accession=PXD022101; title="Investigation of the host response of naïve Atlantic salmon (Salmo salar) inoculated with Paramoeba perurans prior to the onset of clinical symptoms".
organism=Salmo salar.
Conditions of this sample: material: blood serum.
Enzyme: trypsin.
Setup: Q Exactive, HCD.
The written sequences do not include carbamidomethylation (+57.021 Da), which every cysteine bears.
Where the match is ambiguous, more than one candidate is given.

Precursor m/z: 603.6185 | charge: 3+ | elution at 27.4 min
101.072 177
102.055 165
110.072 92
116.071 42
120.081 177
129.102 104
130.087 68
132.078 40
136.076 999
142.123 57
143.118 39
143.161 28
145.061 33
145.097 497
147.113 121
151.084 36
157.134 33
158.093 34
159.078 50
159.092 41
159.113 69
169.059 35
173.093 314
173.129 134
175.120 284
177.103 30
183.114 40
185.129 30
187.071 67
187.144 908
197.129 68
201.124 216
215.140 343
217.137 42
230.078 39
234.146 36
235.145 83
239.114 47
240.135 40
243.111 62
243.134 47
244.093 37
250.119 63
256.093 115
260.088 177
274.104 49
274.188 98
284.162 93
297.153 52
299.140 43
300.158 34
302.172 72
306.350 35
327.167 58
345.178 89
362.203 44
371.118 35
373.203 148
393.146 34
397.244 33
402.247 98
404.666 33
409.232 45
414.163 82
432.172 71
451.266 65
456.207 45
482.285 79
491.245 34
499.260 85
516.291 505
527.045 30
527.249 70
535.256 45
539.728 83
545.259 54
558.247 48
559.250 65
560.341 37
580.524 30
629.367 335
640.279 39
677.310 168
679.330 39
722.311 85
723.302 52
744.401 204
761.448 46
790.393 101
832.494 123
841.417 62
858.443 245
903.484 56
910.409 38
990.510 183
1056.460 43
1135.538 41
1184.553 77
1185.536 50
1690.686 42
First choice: TASGDIENYNDINQVR, 99%
Modifications: none; Chemical formula: C74H117N23O30; Precursor mass error: +0.0 ppm; Explained intensity: 39%; Cleavages seen: 9 of 15; From protein: Alpha-amylase (LOC100136478, A0ABM3EGJ1); Species: Salmo salar; Observed mass: 1807.834 Da
Peaks accounted for: 101.072 imm Q | 102.055 imm E | 136.076 imm Y | 145.097 a2 | 158.093 y1-NH3 | 173.093 b2 | 175.120 y1 | 260.088 int(SGD) | 274.188 y2 | 402.247 y3 | 414.163 b5-H2O | 432.172 b5 | 499.260 y4-NH3 | 516.291 y4 | 527.249 b6-H2O | 545.259 b6 | 744.401 y6 | 841.417 y7-NH3 | 858.443 y7